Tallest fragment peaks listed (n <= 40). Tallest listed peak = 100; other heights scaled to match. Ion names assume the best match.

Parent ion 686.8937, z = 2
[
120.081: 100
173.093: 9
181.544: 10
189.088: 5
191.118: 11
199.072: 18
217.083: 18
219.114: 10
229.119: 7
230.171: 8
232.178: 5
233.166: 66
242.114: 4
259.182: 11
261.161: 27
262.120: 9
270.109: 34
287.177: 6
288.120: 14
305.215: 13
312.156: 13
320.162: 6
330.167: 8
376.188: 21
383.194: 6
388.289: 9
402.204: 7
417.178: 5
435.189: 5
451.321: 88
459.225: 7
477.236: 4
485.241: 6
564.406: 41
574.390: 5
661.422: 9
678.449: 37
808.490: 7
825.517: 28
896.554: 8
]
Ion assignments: immonium F (120.081); y1 (451.321); a2 (233.166); y2 (564.406); y3 (678.449); internal-DTA-H2O (270.109); y4 (825.517); b2 (261.161); b3 (376.188); internal-DT (217.083); internal-DT-H2O (199.072); internal-DTA (288.120); internal-LDT-H2O (312.156); whole tag (305.215); internal-AF-CO (191.118); internal-AF (219.114); internal-TA (173.093); internal-FN (262.120); y3-NH3 (661.422); y5 (896.554); internal-LDT (330.167); b4-H2O (459.225); y4-NH3 (808.490); internal-LD (229.119); internal-TAF (320.162); internal-DTAF (435.189); internal-DT-CO (189.088); b4 (477.236)
Leading candidate: FLDTAFNLK(tmtpro)
Posterior probability: 0.99
Modified residues: a TMTpro tag on K9
Theoretical neutral mass: 1371.7723 Da
Matched intensity: 88%
Bond coverage: 7 of 8
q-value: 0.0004
Organism: Mus musculus
Residues the ladder does not order: F1-L2

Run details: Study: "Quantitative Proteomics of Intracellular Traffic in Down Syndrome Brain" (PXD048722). organism=Mus musculus. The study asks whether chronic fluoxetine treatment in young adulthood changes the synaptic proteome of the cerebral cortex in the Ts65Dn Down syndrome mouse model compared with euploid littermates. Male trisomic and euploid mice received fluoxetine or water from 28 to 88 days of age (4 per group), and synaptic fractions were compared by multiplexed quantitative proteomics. Sample conditions: strain: Ts65Dn x B6C3F1 offspring; material: cerebral cortex synaptic fraction; extract: Triton-insoluble synaptic fraction. Digestion was done with trypsin. MS instrument: Orbitrap Fusion.